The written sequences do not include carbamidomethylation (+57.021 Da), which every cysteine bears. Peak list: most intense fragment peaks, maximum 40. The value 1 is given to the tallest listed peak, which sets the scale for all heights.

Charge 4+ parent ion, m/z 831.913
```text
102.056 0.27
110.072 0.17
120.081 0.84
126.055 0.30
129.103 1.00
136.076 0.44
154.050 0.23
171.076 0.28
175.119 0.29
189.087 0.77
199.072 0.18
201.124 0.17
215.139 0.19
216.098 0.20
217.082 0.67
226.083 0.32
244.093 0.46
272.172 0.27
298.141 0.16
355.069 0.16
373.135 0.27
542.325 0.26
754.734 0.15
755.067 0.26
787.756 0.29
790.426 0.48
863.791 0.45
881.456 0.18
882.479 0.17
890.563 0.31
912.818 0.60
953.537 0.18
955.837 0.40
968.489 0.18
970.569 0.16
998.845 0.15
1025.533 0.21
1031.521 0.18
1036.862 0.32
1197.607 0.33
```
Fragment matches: [(175.12, "y1 +R"), (272.17, "y2 +P"), (970.57, "y8"), (790.43, "y13 2+"), (968.49, "y17 2+"), (754.73, "y20 3+ +GRL"), (787.76, "y21 3+ +V"), (863.79, "y23 3+ +VE"), (912.82, "y24 3+ +F"), (955.84, "y25 3+ +E"), (998.85, "y26 3+ +E"), (1036.86, "y27 3+ +N"), (217.08, "b2 +SE"), (953.54, "y8-NH3"), (199.07, "b2-H2O"), (189.09, "a2"), (216.10, "internal-EN-CO"), (226.08, "internal-EN-H2O"), (244.09, "internal-EN"), (373.14, "internal-ENE"), (102.06, "imm E"), (120.08, "imm F"), (136.08, "imm Y"), (755.07, "y20 3+ M+1")]
Ranking: {"SENEEFVEVGRLGPSDYFGEIALLMNRPR": "probable, 90%"}
Mods: none; Elemental formula: C146H226N40O47S; Share of listed intensity explained: 67%; Bond coverage: 12 of 28; Protein's organism: Homo sapiens; Order taken from the database: S1-E2, V7-E8, G10-L12, G13-D16, Y17-I21, A22-R27

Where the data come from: The sample is from Homo sapiens. Sample conditions: material: peripheral blood mononuclear cells; treatment: inflammatory stimulation plus dexamethasone; extract: cytoplasmic proteins. The proteins had been digested by trypsin. Fragmentation was carried out by HCD.